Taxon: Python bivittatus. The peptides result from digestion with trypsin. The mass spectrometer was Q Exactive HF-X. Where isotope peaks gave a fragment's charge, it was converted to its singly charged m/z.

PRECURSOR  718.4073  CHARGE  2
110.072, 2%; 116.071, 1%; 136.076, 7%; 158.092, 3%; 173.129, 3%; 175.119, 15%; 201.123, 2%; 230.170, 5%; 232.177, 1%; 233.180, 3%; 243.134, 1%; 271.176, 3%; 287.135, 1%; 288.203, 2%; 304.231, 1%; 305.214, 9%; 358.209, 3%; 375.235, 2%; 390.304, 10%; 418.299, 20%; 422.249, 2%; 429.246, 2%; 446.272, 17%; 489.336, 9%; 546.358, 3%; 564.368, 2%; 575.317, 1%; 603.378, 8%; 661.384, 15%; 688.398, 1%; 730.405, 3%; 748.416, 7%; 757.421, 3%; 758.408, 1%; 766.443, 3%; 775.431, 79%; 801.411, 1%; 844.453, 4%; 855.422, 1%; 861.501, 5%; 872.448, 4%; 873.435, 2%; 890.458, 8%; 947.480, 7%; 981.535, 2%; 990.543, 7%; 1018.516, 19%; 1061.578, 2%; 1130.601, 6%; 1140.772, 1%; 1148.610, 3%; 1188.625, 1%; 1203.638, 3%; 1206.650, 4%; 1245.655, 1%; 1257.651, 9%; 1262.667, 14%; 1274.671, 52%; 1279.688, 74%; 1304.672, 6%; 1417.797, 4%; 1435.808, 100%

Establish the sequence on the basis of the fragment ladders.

A neutral mass of 1434.800 Da follows from the precursor at m/z 718.4073 with charge 2+.

y ions in order from the C-terminus, measured from water plus a proton (19.018):
y1 175.119: +156.101 = R
y2 288.203: +113.084 = L/I
y3 375.235: +87.032 = S
y4 446.272: +71.037 = A
y5 575.317: +129.045 = E
y6 688.398: +113.081 = L/I
y7 775.431: +87.033 = S
y8 890.458: +115.027 = a mass that would fit D
y9 947.480: +57.022 = G
y10 1018.516: +71.036 = A
Between the last y ion and the whole peptide (MH+): 417.29 = L/I with the terminal +304.21

b ladder, starting at 1.007 for a proton, read from the N-terminus:
b1 418.299: +417.292 = L/I with the terminal +304.21
b2 489.336: +71.037 = A
b3 546.358: +57.022 = G
b4 661.384: +115.026 = a mass that would fit D
b5 748.416: +87.032 = S
b6 861.501: +113.085 = L/I
b7 990.543: +129.042 = E
b8 1061.578: +71.035 = A
b9 1148.610: +87.032 = S
Last b -> MH+ - H2O (whole peptide): 269.19 = a gap consistent with L/I + R

Result: (tmtpro)-LAG[gap 115.026]SLEASLR, incomplete where a mass is shown. Each L may be isoleucine.

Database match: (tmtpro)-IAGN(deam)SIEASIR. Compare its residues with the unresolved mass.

N(deam) accounts for the 115.026 gap (calc. 115.027).
Whole peptide: calculated 1434.800 Da, measured 1434.800.

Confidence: very strong
Labelled peaks:
m/z 158.092: y1-NH3
m/z 173.129: SI-CO internal
m/z 175.119: y1
m/z 201.123: SI internal
m/z 243.134: IE internal
m/z 271.176: y2-NH3
m/z 288.203: y2
m/z 305.214: whole tag
m/z 358.209: y3-NH3
m/z 375.235: y3
m/z 390.304: a1
m/z 418.299: b1
m/z 429.246: y4-NH3
m/z 446.272: y4
m/z 489.336: b2
m/z 546.358: b3
m/z 575.317: y5
m/z 661.384: b4
m/z 688.398: y6
m/z 730.405: b5-H2O
m/z 748.416: b5
m/z 757.421: y7-H2O
m/z 758.408: y7-NH3
m/z 775.431: y7
m/z 861.501: b6
m/z 872.448: y8-H2O
m/z 873.435: y8-NH3
m/z 890.458: y8
m/z 947.480: y9
m/z 990.543: b7
m/z 1018.516: y10
m/z 1061.578: b8
m/z 1130.601: b9-H2O
m/z 1148.610: b9
m/z 1435.808: prec